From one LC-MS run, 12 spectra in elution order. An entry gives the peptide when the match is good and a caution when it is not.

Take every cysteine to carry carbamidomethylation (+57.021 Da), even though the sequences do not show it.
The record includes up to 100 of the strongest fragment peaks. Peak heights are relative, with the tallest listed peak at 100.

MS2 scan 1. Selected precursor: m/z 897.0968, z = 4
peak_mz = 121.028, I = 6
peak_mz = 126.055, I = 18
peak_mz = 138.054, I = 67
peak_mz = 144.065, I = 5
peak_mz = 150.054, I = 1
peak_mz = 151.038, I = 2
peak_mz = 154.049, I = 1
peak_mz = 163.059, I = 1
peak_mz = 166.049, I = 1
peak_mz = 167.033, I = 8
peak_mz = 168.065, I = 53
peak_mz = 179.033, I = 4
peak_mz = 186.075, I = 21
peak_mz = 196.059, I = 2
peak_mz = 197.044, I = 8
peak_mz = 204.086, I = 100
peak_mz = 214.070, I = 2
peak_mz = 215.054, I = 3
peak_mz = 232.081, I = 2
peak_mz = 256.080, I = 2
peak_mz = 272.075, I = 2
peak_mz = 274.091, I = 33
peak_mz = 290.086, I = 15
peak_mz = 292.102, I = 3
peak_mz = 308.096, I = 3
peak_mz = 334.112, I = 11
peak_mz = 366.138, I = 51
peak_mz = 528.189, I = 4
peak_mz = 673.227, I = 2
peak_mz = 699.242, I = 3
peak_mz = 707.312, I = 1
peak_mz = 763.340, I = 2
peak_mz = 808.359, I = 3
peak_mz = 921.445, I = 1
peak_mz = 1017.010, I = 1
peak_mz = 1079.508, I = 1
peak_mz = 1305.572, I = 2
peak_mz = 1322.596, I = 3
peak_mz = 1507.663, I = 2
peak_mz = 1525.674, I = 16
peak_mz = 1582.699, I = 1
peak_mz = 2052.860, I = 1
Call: ENGTITTNEMGR with an N-glycan of about 2262 Da, composition not settled, taking the precursor as the M+1 isotope peak [fairly confident, 90%]
Peak annotations:
- HexNAc fragment oxonium, 138.054
- HexNAc fragment oxonium, 144.065
- HexNAc-2H2O oxonium, 168.065
- HexNAc-H2O oxonium, 186.075
- HexNAc oxonium, 204.086
- NeuAc-H2O oxonium, 274.091
- NeuGc-H2O oxonium, 290.086
- NeuAc oxonium, 292.102
- NeuGc oxonium, 308.096
- HexHexNAc oxonium, 366.138
- Hex2HexNAc oxonium, 528.189
- y6, 707.312
- Y1 2+, 763.340
- y7, 808.359
- y8, 921.445
- y10, 1079.508
- Y0, 1322.596
- Y1, 1525.674
- Y4, 2052.860

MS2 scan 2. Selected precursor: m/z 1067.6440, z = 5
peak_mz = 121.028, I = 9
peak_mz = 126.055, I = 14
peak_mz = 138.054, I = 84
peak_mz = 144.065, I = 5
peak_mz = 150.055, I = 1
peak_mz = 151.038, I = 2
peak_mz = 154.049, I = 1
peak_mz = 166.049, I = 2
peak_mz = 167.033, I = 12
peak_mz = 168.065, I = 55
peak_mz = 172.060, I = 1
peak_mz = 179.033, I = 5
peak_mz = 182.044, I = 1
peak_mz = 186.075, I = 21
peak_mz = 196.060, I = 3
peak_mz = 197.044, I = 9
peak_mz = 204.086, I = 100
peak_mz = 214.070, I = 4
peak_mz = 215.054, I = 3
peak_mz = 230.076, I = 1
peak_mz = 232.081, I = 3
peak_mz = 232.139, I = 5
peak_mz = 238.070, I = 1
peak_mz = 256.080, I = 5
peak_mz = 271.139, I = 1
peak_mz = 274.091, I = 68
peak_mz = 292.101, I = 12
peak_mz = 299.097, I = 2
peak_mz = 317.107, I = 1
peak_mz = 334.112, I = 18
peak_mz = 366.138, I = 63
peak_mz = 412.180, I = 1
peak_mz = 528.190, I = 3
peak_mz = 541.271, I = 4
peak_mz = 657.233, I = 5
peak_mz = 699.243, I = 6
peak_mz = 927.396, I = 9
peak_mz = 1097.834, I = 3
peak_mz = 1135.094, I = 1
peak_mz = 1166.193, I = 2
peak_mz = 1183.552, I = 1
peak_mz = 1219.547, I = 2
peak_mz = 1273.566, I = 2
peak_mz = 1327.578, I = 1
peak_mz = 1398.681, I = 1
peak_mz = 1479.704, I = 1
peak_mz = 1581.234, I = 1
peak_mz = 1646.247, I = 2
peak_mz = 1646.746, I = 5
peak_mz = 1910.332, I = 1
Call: unknown

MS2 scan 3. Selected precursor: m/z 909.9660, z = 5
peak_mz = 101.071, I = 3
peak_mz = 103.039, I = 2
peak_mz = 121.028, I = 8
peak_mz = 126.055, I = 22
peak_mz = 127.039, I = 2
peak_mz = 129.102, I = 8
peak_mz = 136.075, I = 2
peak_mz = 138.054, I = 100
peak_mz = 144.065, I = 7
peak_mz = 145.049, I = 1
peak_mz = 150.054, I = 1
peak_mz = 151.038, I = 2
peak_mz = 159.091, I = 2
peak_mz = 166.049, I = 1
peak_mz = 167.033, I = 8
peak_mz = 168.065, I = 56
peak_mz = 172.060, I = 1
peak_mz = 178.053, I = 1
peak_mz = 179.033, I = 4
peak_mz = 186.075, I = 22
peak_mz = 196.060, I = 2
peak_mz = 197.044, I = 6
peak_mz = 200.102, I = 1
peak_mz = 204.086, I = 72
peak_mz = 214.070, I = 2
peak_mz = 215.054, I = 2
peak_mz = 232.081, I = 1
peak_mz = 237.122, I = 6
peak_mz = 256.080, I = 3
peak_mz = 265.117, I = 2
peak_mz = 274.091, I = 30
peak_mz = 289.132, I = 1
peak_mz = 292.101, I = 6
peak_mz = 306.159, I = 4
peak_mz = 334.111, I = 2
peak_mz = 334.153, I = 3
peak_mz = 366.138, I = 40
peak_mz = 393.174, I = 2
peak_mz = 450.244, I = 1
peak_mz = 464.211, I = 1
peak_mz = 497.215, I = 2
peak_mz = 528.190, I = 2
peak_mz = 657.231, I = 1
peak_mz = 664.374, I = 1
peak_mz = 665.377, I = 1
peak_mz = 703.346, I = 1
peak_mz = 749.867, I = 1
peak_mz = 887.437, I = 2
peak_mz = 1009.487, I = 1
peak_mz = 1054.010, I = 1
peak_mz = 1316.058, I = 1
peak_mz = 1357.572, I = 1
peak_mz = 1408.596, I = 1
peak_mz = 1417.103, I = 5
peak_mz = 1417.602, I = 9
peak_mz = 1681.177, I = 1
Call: no reliable match

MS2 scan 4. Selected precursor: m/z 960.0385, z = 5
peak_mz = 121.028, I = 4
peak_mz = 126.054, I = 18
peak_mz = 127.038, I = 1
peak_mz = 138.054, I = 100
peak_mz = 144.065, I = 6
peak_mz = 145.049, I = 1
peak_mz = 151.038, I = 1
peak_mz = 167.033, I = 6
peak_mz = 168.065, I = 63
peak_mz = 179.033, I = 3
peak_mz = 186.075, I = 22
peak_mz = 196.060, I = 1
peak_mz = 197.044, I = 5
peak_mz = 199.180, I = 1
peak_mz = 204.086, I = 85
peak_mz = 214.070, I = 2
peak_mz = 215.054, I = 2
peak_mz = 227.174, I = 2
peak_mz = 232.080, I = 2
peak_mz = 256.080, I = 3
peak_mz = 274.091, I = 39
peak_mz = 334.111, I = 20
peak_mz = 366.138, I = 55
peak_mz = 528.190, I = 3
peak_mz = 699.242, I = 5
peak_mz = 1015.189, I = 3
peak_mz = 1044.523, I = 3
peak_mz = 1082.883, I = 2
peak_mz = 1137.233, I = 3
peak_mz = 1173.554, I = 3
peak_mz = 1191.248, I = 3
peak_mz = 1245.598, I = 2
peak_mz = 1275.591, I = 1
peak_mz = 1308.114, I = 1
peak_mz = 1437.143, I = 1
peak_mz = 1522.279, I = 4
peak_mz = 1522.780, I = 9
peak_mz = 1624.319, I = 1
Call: not identified

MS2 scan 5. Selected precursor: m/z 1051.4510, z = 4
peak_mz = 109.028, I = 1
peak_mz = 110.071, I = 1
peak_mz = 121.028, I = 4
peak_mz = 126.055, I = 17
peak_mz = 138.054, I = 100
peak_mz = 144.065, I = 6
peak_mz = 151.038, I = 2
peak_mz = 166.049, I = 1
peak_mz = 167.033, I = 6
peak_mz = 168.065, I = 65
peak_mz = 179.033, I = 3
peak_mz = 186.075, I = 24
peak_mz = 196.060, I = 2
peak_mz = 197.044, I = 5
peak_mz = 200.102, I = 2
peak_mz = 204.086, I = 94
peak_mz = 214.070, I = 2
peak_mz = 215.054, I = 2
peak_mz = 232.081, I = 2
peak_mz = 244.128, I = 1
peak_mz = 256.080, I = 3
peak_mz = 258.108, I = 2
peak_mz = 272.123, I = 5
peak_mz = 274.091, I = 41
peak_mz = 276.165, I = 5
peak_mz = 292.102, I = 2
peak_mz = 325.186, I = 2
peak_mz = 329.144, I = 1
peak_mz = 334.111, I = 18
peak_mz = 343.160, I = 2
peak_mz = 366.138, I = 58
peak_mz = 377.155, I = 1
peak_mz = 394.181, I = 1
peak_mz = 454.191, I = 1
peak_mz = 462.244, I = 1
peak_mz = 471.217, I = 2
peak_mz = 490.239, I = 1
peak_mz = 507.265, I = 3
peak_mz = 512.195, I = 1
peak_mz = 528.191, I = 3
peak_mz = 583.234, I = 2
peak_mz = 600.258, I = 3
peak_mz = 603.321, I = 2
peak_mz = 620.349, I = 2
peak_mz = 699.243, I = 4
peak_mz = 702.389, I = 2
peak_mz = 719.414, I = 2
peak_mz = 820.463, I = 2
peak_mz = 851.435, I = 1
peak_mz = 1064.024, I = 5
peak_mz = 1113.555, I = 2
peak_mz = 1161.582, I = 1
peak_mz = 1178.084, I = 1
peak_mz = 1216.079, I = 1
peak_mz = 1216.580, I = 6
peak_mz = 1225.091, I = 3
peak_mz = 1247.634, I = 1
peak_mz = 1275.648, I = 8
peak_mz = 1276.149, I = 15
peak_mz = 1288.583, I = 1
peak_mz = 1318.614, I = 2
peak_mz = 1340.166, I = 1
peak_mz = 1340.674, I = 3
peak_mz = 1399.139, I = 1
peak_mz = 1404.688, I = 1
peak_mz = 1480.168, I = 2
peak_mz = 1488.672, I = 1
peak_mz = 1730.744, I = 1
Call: QGAHIIVTPEDGVYGWNFSR carrying about 1956 Da of N-glycan of unsettled composition, taking the precursor as the M+1 isotope peak [fairly confident, 90%]
Peak annotations:
- immonium H, 110.071
- HexNAc fragment oxonium, 138.054
- HexNAc fragment oxonium, 144.065
- HexNAc-2H2O oxonium, 168.065
- HexNAc-H2O oxonium, 186.075
- HexNAc oxonium, 204.086
- int DGV, 272.123
- HexHexNAc oxonium, 366.138
- b4-NH3, 377.155
- b4, 394.181
- b5-NH3, 490.239
- b5, 507.265
- HexHexNAcFuc oxonium, 512.195
- Hex2HexNAc oxonium, 528.191
- b6-NH3, 603.321
- b6, 620.349
- b7-NH3, 702.389
- b7, 719.414
- b8, 820.463
- b11, 1161.582
- Y1 2+, 1225.091
- Y4 2+, 1488.672

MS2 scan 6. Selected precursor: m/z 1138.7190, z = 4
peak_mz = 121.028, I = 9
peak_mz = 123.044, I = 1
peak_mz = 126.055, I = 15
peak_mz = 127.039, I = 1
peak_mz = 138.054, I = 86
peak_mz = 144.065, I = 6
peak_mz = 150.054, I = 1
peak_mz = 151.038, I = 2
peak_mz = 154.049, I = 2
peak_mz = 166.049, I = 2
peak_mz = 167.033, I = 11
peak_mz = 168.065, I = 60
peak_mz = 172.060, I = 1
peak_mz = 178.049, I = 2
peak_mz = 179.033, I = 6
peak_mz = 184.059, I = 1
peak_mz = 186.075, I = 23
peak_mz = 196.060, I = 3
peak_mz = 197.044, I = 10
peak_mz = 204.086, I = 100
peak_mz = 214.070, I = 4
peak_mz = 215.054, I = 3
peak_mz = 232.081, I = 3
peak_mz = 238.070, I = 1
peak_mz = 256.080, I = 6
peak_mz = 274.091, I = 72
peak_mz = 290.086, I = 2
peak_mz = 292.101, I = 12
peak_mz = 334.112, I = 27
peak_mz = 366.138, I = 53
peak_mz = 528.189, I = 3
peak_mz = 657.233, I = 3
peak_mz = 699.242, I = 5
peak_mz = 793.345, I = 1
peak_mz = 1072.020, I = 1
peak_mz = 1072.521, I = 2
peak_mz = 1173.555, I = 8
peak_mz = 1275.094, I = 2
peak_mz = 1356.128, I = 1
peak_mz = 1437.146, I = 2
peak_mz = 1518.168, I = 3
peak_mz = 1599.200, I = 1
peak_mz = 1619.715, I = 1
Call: not identified

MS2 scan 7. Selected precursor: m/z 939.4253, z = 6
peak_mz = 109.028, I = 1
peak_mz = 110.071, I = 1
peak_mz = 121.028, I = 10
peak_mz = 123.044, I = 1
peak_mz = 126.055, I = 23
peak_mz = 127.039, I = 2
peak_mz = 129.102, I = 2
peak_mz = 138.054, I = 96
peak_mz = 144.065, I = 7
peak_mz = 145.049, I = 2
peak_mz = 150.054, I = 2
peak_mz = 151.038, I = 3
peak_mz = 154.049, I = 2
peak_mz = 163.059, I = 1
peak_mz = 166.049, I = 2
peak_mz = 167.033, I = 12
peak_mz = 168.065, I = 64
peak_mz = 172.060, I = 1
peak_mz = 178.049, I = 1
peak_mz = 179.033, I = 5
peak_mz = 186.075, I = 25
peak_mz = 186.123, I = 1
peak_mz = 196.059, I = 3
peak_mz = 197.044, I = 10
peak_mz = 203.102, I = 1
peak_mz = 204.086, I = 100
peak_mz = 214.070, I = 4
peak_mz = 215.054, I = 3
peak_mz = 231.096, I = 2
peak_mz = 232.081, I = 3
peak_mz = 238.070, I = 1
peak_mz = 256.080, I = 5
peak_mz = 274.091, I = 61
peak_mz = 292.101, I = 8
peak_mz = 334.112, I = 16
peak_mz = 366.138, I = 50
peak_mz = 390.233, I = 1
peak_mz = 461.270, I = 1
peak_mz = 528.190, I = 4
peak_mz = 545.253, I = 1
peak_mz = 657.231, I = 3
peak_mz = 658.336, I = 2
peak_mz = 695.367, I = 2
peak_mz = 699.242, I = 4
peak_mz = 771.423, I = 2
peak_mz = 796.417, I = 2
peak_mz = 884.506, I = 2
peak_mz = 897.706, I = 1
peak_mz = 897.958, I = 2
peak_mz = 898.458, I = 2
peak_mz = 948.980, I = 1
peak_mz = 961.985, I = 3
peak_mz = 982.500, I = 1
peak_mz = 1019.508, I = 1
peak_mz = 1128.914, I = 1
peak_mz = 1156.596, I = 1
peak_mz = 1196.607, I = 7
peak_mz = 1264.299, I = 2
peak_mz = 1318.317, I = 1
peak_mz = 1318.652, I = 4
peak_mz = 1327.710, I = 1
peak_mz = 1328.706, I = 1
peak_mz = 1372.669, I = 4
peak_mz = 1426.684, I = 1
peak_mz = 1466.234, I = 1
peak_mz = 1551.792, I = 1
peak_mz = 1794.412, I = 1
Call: TEEGKLLLSQLDSHPHHPAVVN(+2245.80)WTSFASGVK selected as M+1 [fairly confident, 90%]
Modifications: an N-glycan of composition HexNAc5Hex4NeuAc2 on N22
Peak annotations:
- immonium H, 110.071
- y1-H2O, 129.102
- HexNAc fragment oxonium, 138.054
- HexNAc fragment oxonium, 144.065
- HexNAc-2H2O oxonium, 168.065
- HexNAc-H2O oxonium, 186.075
- int GK, 186.123
- a2, 203.102
- HexNAc oxonium, 204.086
- b2, 231.096
- NeuAc-H2O oxonium, 274.091
- NeuAc oxonium, 292.101
- HexHexNAc oxonium, 366.138
- y4, 390.233
- y5, 461.270
- Hex2HexNAc oxonium, 528.190
- b5, 545.253
- HexHexNAcNeuAc oxonium, 657.231
- b6, 658.336
- y7, 695.367
- b7, 771.423
- y8, 796.417
- b8, 884.506
- Y1 4+, 897.706
- Y1 4+ 13C, 897.958
- b17 2+, 961.985
- y9, 982.500
- Y0 3+, 1128.914
- Y1 3+, 1196.607
- Y2 3+, 1264.299
- Y3 3+, 1318.317
- Y3 3+ 13C, 1318.652
- b12, 1327.710
- b12 13C, 1328.706
- b14, 1551.792
- Y1 2+, 1794.412

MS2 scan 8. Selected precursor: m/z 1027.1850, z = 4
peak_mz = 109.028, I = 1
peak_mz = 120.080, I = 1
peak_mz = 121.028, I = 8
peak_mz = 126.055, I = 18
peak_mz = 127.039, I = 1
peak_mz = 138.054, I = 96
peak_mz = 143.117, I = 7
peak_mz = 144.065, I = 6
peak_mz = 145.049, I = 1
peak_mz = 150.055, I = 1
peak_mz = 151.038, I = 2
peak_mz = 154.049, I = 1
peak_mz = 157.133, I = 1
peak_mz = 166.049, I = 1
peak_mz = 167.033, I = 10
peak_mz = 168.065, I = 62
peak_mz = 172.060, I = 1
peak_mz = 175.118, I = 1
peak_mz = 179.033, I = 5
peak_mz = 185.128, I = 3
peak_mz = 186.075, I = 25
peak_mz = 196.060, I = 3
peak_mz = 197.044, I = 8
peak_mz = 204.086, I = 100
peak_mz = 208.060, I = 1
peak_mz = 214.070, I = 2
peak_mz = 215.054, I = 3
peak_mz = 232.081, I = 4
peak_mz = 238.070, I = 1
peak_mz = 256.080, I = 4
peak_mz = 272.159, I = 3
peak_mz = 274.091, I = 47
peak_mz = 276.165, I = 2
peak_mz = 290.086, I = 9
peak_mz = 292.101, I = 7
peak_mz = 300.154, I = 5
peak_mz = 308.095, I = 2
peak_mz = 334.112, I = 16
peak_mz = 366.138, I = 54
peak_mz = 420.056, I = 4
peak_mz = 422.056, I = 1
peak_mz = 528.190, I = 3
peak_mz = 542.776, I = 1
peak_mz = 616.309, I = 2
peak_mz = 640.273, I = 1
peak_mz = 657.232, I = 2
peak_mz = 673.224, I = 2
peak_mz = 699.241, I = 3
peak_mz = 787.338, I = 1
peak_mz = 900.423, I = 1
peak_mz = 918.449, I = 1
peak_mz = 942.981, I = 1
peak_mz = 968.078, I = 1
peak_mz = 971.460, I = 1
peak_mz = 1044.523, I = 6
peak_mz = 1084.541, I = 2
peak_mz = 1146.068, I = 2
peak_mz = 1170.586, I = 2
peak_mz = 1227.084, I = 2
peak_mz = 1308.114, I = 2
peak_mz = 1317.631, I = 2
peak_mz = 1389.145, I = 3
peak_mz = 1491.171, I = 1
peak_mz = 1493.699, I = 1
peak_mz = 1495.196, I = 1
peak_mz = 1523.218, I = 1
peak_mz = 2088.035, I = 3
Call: KVCLDCPLLAPLN(+2220.77)DTR [fairly confident, 90%]
Modifications: an N-glycan of composition HexNAc4Hex5NeuAc1NeuGc1 on N13
Peak annotations:
- HexNAc fragment oxonium, 138.054
- HexNAc fragment oxonium, 144.065
- int LA-CO, 157.133
- HexNAc-2H2O oxonium, 168.065
- y1, 175.118
- int LA, 185.128
- HexNAc-H2O oxonium, 186.075
- HexNAc oxonium, 204.086
- NeuAc-H2O oxonium, 274.091
- y2, 276.165
- NeuGc-H2O oxonium, 290.086
- NeuAc oxonium, 292.101
- NeuGc oxonium, 308.095
- HexHexNAc oxonium, 366.138
- Hex2HexNAc oxonium, 528.190
- b5, 616.309
- HexHexNAcNeuAc oxonium, 657.232
- Y0 2+, 942.981
- Y1 2+, 1044.523
- Y2 2+, 1146.068
- b10, 1170.586
- Y3 2+, 1227.084
- Y4 2+, 1308.114
- Y5 2+, 1389.145
- Y1, 2088.035

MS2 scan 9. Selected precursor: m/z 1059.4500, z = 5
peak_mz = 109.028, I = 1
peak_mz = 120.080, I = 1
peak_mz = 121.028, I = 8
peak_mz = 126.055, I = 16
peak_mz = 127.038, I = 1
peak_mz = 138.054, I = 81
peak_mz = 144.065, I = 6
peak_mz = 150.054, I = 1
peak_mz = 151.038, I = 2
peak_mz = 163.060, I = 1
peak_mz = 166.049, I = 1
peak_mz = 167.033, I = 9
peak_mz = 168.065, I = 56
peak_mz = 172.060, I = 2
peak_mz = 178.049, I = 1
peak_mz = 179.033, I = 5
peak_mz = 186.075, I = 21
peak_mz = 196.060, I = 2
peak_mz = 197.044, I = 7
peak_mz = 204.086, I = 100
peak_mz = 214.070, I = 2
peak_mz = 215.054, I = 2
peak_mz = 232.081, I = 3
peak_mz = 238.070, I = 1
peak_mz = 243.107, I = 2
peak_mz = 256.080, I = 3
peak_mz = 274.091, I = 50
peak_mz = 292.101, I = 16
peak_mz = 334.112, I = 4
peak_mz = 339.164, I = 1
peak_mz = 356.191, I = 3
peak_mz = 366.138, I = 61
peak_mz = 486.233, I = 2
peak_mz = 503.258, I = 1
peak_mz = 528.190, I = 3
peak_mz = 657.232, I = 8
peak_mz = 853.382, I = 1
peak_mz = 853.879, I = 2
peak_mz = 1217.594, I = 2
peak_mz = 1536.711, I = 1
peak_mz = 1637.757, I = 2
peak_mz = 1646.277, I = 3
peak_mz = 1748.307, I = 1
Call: no confident match

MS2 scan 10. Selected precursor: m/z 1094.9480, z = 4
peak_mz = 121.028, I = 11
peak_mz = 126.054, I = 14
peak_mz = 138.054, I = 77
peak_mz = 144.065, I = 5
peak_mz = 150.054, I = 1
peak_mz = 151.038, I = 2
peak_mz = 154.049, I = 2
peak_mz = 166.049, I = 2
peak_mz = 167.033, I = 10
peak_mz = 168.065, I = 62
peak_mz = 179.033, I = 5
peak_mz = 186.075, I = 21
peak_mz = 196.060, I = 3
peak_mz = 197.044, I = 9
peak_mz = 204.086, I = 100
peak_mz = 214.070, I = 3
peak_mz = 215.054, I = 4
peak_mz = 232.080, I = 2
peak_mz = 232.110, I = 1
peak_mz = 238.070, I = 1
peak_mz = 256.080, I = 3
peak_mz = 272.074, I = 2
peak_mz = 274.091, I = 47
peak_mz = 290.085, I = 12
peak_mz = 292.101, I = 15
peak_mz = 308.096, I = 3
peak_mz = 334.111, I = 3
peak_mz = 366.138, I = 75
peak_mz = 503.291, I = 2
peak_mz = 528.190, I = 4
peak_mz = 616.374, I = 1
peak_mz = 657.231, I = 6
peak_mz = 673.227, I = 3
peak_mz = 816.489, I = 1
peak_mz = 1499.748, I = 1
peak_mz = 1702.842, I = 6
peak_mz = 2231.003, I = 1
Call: CVYN(+2876.99)FSILTVQR [fairly confident, 90%]
Modifications: an N-glycan of composition HexNAc5Hex6NeuAc2NeuGc1 on N4
Peak annotations:
- HexNAc fragment oxonium, 138.054
- HexNAc fragment oxonium, 144.065
- HexNAc-2H2O oxonium, 168.065
- HexNAc-H2O oxonium, 186.075
- HexNAc oxonium, 204.086
- a2, 232.110
- NeuAc-H2O oxonium, 274.091
- NeuGc-H2O oxonium, 290.085
- NeuAc oxonium, 292.101
- NeuGc oxonium, 308.096
- HexHexNAc oxonium, 366.138
- y4, 503.291
- Hex2HexNAc oxonium, 528.190
- y5, 616.374
- HexHexNAcNeuAc oxonium, 657.231
- y7, 816.489
- Y0, 1499.748
- Y1, 1702.842

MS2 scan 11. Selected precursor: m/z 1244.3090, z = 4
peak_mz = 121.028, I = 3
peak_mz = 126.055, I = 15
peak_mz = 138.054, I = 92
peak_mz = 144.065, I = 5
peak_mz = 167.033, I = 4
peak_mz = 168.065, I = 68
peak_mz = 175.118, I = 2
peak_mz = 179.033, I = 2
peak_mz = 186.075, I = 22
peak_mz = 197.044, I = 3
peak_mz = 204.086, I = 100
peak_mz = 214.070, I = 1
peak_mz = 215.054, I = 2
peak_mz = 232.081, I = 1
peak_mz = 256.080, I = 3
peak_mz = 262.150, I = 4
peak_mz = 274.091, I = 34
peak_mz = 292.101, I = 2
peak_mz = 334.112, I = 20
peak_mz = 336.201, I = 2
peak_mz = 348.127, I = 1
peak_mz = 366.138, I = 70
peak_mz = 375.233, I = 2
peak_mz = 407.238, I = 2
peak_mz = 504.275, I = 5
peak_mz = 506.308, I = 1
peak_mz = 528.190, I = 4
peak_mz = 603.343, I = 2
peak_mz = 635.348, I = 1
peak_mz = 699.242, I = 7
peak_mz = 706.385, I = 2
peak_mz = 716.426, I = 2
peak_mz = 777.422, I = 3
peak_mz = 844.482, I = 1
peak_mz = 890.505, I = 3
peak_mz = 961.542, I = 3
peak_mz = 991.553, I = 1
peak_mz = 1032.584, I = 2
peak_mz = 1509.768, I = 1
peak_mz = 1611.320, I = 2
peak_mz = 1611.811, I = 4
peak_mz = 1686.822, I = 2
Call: VVHAVEAALAAFNAQNNGSYFQLVEISR, glycosylated (about 1956 Da of glycan, composition uncertain) [fairly confident, 90%]
Peak annotations:
- HexNAc fragment oxonium, 138.054
- HexNAc fragment oxonium, 144.065
- HexNAc-2H2O oxonium, 168.065
- y1, 175.118
- HexNAc-H2O oxonium, 186.075
- HexNAc oxonium, 204.086
- y2, 262.150
- b3, 336.201
- HexHexNAc oxonium, 366.138
- y3, 375.233
- b4, 407.238
- y4, 504.275
- b5, 506.308
- Hex2HexNAc oxonium, 528.190
- y5, 603.343
- b6, 635.348
- b7, 706.385
- y6, 716.426
- b8, 777.422
- y7, 844.482
- b9, 890.505
- b10, 961.542
- y8, 991.553
- b11, 1032.584
- Y0 2+, 1509.768
- Y1 2+, 1611.320
- Y1 2+ 13C, 1611.811

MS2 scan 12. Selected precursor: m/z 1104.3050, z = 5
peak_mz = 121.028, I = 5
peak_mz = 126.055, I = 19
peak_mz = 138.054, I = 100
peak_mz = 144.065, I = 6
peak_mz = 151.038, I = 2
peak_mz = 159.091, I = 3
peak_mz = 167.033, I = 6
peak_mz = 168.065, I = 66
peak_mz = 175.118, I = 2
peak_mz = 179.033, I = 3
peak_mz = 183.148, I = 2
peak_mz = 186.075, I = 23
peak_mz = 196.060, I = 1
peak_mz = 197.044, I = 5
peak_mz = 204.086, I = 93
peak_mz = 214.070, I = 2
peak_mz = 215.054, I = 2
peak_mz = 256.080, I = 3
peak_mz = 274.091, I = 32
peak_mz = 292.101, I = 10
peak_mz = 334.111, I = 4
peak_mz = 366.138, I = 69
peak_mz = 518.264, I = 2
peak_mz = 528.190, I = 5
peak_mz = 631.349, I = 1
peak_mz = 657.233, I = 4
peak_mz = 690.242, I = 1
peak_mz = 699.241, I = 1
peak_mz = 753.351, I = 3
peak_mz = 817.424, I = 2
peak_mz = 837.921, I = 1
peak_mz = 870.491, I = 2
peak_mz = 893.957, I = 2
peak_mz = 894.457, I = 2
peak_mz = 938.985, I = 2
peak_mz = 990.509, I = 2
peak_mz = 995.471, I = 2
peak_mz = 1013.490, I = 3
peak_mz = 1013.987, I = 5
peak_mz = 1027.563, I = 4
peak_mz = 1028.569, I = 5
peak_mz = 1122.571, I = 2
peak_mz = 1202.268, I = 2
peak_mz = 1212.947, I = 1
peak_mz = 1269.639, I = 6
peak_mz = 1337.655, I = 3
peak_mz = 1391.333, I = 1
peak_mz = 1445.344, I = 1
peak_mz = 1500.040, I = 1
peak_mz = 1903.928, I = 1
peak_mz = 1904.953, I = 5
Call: unassigned

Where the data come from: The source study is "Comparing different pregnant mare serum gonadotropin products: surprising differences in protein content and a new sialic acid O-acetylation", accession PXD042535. Species sampled: Equus caballus. The study compares the protein composition and the site-specific N-glycosylation of four commercial pregnant mare serum gonadotropin (equine chorionic gonadotropin) products by proteomics. Each product is one run, analysed for protein identification and glycopeptides. 50 µg of each product digested by modified FASP (3K MWCO filter, DTT reduction, iodoacetamide alkylation) with trypsin or GluC for 16 h, C18 ZipTip desalting; LC-MS/MS on Q Exactive. The sample: material: pregnant mare serum gonadotropin product; product: company A. Peptides were generated by digestion with trypsin. MS instrument: Q Exactive.